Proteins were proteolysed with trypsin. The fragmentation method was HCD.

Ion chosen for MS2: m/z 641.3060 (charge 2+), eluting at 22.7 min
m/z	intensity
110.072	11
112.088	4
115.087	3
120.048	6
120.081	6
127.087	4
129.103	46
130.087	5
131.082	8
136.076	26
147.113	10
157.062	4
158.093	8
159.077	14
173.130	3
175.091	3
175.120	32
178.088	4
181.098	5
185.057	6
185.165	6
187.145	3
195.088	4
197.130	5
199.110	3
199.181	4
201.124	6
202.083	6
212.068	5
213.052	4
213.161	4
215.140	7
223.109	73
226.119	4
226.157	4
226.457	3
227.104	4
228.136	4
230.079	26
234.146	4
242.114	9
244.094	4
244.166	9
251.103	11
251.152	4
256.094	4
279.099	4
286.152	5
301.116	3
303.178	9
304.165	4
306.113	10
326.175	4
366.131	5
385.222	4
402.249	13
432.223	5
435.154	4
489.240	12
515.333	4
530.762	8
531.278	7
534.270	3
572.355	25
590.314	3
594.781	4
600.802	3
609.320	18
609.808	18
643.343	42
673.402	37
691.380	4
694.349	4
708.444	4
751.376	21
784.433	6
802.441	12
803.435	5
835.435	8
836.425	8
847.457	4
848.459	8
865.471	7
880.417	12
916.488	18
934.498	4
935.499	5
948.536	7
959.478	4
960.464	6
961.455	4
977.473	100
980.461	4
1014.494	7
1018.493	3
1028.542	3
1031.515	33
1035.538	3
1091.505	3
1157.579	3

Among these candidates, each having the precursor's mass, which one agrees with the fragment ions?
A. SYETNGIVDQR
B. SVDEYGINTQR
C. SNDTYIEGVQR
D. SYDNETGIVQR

Chosen: D (SYDNETGIVQR).

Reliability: 99%
Labelled peaks: imm R-NH3 at 112.088 | imm Y at 136.076 | y1-NH3 at 158.093 | y1 at 175.120 | a2 at 223.109 | b2 at 251.103 | y2-NH3 at 286.152 | y2 at 303.178 | b3 at 366.131 | y3-NH3 at 385.222 | y3 at 402.249 | y4 at 515.333 | y5 at 572.355 | y6 at 673.402 | y7-H2O at 784.433 | y7 at 802.441 | y8 at 916.488 | y9-NH3 at 1014.494 | y9 at 1031.515
Looks chimeric with: SAM(+15.99)PEGYVQER, charge 2, m/z 641.79; its peaks: b2 at 159.077 | y2 at 304.165 | b3 at 306.113 | y3 at 432.223 | y6 at 751.376 | y7 at 880.417 | y8 at 977.473